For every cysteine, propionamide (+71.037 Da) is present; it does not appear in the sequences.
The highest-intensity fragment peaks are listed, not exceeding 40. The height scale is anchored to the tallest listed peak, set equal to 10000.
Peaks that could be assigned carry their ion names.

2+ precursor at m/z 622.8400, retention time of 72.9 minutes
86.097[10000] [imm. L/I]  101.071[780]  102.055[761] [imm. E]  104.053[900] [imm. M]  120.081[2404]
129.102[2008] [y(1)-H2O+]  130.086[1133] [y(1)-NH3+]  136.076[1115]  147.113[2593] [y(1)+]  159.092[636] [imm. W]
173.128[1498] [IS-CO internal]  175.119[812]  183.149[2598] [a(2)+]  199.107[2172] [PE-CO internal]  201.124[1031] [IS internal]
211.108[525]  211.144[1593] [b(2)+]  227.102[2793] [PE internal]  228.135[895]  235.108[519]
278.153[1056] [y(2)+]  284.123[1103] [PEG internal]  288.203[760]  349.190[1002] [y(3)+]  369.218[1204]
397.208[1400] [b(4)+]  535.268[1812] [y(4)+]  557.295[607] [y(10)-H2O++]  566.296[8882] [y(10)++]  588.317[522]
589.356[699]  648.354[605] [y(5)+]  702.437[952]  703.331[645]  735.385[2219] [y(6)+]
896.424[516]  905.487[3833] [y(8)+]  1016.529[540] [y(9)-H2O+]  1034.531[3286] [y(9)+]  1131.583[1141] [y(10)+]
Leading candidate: LPEGISIWAMK, near certain, 99%
PTMs: none
Formula: C58H93N13O15S
Calculated mass: 1243.6635 Da
Bonds covered: 10 of 10
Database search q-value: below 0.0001
Precursor neutral mass: 1243.665 Da
Order not fixed by the main ion series: none

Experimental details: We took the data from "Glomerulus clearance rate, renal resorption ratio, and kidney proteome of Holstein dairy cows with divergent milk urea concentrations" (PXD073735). The sample was obtained from Bos taurus. Sample conditions: strain: German Holstein; material: kidney cortex and medulla; medium: total mixed ration, 15% crude protein. Peptides were produced with trypsin as the protease. Instrument used: Q Exactive HF.